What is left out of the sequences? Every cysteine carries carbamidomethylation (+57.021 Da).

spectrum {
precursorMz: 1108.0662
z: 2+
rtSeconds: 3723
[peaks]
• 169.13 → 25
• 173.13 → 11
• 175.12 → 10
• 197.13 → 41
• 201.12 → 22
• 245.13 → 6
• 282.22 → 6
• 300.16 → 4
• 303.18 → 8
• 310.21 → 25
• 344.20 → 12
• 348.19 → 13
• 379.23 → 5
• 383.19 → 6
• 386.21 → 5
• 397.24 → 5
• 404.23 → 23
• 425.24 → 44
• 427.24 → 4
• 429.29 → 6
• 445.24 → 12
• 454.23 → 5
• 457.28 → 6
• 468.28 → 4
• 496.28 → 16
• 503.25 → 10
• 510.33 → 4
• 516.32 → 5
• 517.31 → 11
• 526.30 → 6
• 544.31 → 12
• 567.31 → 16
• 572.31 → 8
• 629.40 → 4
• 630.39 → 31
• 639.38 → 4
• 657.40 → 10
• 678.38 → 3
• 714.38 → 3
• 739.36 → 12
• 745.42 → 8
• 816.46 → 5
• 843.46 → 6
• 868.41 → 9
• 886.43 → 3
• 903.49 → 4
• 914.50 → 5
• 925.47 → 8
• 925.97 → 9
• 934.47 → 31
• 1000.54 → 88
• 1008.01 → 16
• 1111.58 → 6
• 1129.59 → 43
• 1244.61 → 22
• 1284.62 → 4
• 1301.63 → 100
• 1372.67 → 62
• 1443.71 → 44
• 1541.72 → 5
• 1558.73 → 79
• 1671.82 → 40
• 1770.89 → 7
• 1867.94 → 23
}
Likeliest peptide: SLFPVIDAAGDEPSADLLTQR
Estimated confidence: 50%
Not ruled out: SIFPVIDAAGDEPSADLLTQR - 50%
Peak annotations under the best match:
internal PV-CO: 169.13
a2: 173.13
y1: 175.12
internal PV: 197.13
b2: 201.12
internal FP: 245.13
internal IDA: 300.16
y2: 303.18
internal PVI: 310.21
internal FPV: 344.20
b3: 348.19
y3: 404.23
internal PVID: 425.24
b4-H2O: 427.24
b4: 445.24
internal LFPV: 457.28
internal PVIDA: 496.28
a5: 516.32
y4: 517.31
b5-H2O: 526.30
b5: 544.31
internal PVIDAA: 567.31
a6: 629.40
y5: 630.39
b6-H2O: 639.38
b6: 657.40
y6: 745.42
y7: 816.46
b8: 843.46
y8: 903.49
b9: 914.50
y18-H2O^2: 925.47
y18-NH3^2: 925.97
y18^2: 934.47
y9: 1000.54
y19^2: 1008.01
y10-H2O: 1111.58
y10: 1129.59
y11: 1244.61
y12: 1301.63
y13: 1372.67
y14: 1443.71
y15-NH3: 1541.72
y15: 1558.73
y16: 1671.82
y17: 1770.89
y18: 1867.94

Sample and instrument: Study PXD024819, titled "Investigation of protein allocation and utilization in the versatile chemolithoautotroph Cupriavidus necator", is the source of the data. Organism(s): Cupriavidus necator H16. Sample conditions: strain: H16 (DSM 428); genome: GCA_000009285.2; material: whole cells; setting: chemostat steady state; medium: minimal medium, ammonium limitation (fructose carbon source); dilution rate: 0.20 per hour. Digestion protease: trypsin. The fragmentation method was HCD, and the measurements were made on Q Exactive HF.